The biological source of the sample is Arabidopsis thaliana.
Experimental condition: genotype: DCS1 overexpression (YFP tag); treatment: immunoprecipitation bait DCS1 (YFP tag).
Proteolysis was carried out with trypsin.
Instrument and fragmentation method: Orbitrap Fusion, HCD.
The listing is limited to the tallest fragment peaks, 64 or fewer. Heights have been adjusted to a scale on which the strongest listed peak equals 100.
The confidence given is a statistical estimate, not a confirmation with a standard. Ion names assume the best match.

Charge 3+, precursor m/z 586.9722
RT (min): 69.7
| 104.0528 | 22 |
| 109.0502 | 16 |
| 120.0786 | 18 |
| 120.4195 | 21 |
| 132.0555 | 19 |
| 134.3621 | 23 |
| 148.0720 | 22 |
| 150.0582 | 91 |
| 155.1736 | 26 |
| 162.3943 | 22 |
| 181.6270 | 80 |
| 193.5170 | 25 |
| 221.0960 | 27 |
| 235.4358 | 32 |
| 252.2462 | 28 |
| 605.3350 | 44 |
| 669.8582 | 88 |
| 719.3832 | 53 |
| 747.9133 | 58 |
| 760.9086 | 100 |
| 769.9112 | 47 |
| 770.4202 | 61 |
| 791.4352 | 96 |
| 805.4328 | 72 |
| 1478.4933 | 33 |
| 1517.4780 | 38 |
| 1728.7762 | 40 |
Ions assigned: 150.06 y1 +M, 221.10 y2 +A, 605.34 b10^2+, 669.86 b11^2+ +E, 719.38 b12^2+ +V, 769.91 b13^2+ +T, 805.43 b14^2+ +A, 760.91 b13-18^2+, 104.05 imm. M
Suggested sequence: LESLRPIREDEVTAM
Posterior probability: 90%
Formula: C74H127N21O26S; Calculated monoisotopic mass: 1757.8982 Da; Precursor mass error: -1.9 ppm; Intensity explained: 45%; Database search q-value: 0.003